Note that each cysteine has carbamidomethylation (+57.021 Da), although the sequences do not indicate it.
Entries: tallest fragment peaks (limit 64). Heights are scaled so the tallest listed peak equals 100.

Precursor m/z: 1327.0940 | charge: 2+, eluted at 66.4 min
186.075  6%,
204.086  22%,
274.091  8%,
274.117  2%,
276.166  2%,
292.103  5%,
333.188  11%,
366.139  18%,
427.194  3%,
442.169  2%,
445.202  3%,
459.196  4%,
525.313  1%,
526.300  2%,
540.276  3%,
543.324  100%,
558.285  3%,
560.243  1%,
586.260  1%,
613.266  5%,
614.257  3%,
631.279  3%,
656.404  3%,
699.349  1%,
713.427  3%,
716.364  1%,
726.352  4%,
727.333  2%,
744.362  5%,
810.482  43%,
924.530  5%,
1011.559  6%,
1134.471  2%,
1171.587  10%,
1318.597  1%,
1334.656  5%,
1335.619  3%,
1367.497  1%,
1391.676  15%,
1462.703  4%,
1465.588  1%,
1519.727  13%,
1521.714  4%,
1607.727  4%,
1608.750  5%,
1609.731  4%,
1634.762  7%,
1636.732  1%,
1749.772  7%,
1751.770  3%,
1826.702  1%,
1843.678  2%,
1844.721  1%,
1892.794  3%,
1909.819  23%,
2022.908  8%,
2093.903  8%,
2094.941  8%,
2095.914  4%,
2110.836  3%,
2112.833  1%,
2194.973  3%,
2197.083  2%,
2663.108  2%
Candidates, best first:
1. WSGQTAICDN[Deamidated]GAGYCSNPGIPIGTR: high
Modifications: deamidation on N10
Molecular formula: C111H169N33O39S2
Theoretical neutral mass: 2652.1697 Da
Precursor mass error: +1.4 ppm
Explained intensity: 73%
Cleavages seen: 20 of 24
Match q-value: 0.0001
Residues the ladder does not order: W1-S2, G3-Q4, P21-I22, T24-R25
Identified fragments:
  274.117 b2
  276.166 y2
  333.188 y3
  442.169 b4-NH3
  459.196 b4
  525.313 y5-H2O
  526.300 y5-NH3
  543.324 y5
  560.243 b5
  613.266 b6-H2O
  614.257 b6-NH3
  631.279 b6
  656.404 y6
  713.427 y7
  726.352 b7-H2O
  727.333 b7-NH3
  744.362 b7
  810.482 y8
  924.530 y9
  1011.559 y10
  1134.471 b10
  1171.587 y11
  1318.597 precursor-NH3++
  1334.656 y12
  1391.676 y13
  1462.703 y14
  1465.588 b14-NH3
  1519.727 y15
  1634.762 y16
  1749.772 y17
  1826.702 b17-NH3
  1843.678 b17
  1892.794 y18-NH3
  1909.819 y18
  2022.908 y19
  2093.903 y20
  2110.836 b20
  2194.973 y21

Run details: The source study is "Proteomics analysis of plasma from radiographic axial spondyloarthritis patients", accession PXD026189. In terms of species, the sample is from Homo sapiens. Conditions of this sample: material: depleted plasma; time: baseline; treatment: none (pre-treatment); clinical group: axial spondyloarthritis, responder. The proteins were cleaved with trypsin. The mass spectrometer used for acquisition was Q Exactive HF.